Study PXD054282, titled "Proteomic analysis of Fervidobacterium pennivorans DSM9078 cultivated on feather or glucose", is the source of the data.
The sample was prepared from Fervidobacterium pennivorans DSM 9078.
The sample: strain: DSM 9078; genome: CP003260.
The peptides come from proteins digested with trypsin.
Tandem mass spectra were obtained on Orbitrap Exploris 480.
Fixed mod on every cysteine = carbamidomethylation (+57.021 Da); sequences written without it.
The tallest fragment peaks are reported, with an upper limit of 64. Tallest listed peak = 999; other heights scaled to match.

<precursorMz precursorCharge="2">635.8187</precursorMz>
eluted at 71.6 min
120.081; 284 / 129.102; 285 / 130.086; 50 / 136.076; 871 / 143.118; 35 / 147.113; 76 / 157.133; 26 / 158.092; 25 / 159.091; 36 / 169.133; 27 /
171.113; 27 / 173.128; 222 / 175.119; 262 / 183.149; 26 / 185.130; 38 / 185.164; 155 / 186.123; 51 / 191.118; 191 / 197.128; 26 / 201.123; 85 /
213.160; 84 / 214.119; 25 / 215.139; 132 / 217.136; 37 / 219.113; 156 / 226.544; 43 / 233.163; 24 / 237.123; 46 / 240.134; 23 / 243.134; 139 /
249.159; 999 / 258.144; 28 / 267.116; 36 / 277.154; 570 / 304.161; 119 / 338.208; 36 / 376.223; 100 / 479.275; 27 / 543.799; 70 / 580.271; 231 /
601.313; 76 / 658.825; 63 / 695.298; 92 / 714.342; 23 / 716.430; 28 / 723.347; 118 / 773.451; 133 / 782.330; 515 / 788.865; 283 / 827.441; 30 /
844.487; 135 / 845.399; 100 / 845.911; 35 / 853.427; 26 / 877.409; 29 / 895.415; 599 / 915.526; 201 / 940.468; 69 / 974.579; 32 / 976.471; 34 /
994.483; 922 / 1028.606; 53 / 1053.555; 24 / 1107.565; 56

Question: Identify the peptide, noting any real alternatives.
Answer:
1) YIVLSDFEER: 99%

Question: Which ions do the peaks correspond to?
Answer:
249.159 a2
994.483 y8
136.076 immonium Y
895.415 y7
277.154 b2
782.330 y6
120.081 immonium F
175.119 y1
580.271 y4
173.128 internal LS-CO
185.164 internal IV-CO
304.161 y2
376.223 b3
695.298 y5
201.123 internal LS
213.160 internal IV
1107.565 y9
976.471 y8-H2O
877.409 y7-H2O
158.092 y1-NH3
Probably co-isolated: ELIAAGSLIVER, 2+, precursor 635.87. Ions: b2 243.134, y6 716.430, y7 773.451, y8 844.487, y9 915.526, y10 1028.606